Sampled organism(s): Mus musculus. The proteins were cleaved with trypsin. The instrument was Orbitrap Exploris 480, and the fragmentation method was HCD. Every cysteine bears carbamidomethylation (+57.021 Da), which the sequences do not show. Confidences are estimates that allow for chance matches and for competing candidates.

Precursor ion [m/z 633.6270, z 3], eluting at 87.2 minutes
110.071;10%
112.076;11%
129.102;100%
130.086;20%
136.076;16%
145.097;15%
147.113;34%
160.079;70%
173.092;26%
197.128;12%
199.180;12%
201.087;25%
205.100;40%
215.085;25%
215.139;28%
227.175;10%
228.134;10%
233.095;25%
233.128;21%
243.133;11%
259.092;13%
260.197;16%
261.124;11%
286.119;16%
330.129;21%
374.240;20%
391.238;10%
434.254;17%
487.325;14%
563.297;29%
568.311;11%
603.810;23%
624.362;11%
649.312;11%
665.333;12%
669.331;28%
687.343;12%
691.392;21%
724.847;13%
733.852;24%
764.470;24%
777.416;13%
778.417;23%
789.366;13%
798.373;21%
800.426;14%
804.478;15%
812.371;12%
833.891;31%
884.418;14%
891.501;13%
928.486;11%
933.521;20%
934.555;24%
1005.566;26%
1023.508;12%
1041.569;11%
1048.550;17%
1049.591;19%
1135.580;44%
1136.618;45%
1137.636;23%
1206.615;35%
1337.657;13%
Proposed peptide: MTAEEMASDELKEMRK
Assignment confidence: very high, 99%
Close rivals: none close
Modifications: none; Calculated monoisotopic mass: 1897.8584 Da; Error: +0.4 ppm; Intensity explained: 49%; Cleavages seen: 14 of 15; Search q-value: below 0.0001; Protein: Transcription elongation factor A protein 1 (Tcea1, P10711); Residues: 223-238; Measured neutral mass: 1897.859 Da
What each peak is:
110.071;10% ?
112.076;11% ?
129.102;100% y1-H2O
130.086;20% y1-NH3
136.076;16% ?
145.097;15% ?
147.113;34% y1
160.079;70% ?
173.092;26% ?
197.128;12% ?
199.180;12% ?
201.087;25% ?
205.100;40% a2
215.085;25% b2-H2O
215.139;28% ?
227.175;10% ?
228.134;10% ?
233.095;25% b2
233.128;21% ?
243.133;11% ?
259.092;13% ?
260.197;16% ?
261.124;11% ?
286.119;16% b3-H2O
330.129;21% internal AEE
374.240;20% ?
391.238;10% ?
434.254;17% y3
487.325;14% ?
563.297;29% y4
568.311;11% ?
603.810;23% y10++
624.362;11% ?
649.312;11% ?
665.333;12% ?
669.331;28% y11++
687.343;12% ?
691.392;21% y5
724.847;13% y12-H2O++
733.852;24% y12++
764.470;24% ?
777.416;13% ?
778.417;23% ?
789.366;13% y13-H2O++
798.373;21% y13++
800.426;14% ?
804.478;15% y6
812.371;12% ?
833.891;31% y14++
884.418;14% y15++
891.501;13% ?
928.486;11% ?
933.521;20% y7
934.555;24% ?
1005.566;26% ?
1023.508;12% ?
1041.569;11% ?
1048.550;17% y8
1049.591;19% ?
1135.580;44% y9
1136.618;45% ?
1137.636;23% ?
1206.615;35% y10
1337.657;13% y11
Likely also present: IIIQLSAQEPR, 2+, precursor 634.37. Ions: b2 227.18, y6 687.34, y7 800.43, y8 928.49, y9 1041.57